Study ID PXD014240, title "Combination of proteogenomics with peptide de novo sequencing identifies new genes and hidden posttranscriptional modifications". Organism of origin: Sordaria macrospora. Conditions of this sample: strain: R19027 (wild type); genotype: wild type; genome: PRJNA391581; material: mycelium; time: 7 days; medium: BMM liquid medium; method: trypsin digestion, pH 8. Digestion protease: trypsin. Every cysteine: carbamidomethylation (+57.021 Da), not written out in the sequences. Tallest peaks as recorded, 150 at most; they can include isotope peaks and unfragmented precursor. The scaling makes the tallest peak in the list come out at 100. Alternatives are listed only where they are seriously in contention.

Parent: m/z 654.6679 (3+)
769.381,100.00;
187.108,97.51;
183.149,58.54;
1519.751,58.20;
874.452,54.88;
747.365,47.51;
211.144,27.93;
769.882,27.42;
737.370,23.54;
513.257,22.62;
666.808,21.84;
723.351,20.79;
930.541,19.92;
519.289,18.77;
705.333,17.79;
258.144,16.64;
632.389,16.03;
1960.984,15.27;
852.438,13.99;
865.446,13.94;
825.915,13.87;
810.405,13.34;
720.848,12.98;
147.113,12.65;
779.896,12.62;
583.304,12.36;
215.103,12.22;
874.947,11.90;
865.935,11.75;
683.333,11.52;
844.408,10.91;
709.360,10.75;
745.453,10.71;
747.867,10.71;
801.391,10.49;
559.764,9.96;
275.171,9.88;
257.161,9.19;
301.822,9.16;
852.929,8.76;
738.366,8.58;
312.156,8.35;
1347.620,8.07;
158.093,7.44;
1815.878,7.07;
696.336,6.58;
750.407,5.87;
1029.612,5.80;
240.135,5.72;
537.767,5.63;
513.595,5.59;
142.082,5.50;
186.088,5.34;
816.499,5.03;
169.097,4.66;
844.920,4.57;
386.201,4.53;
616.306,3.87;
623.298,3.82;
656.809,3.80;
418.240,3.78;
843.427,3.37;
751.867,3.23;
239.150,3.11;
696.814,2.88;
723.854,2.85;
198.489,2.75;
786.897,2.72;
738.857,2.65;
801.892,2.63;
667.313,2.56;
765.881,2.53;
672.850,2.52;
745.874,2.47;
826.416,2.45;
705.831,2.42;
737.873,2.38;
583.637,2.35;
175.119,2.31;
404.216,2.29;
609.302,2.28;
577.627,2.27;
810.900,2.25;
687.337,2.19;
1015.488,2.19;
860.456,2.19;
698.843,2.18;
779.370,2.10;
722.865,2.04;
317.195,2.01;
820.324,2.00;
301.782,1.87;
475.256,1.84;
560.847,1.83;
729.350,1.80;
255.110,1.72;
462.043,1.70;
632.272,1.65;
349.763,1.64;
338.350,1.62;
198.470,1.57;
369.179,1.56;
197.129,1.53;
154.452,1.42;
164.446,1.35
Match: DVPLPPFGQLTEIIEQK + a calcium ion in place of two protons (+37.947 Da) (site open) (about even)
Neutral mass: 1960.982 Da
Ion assignments:
y1: 147.113
y2: 275.171
y3: 404.216
y12 2+: 720.848
y13 2+: 769.381
y14 2+: 825.915
y15 2+: 874.452
y15 3+: 583.304
b2: 215.103
b3: 312.156
b16: 1815.878
y2-H2O: 257.161
y2-NH3: 258.144
y3-H2O: 386.201
y6-H2O: 779.370
y13-H2O: 1519.751
y15-H2O 2+: 865.446
y15-NH3 2+: 865.935
a2: 187.108
int(GQ-CO): 158.093
int(PL-CO): 183.149
int(GQ): 186.088
int(VP): 197.129
int(PL): 211.144
y15 3+ iso1: 583.637
y13 2+ iso1: 769.882
y14 2+ iso1: 826.416
y15 2+ iso1: 874.947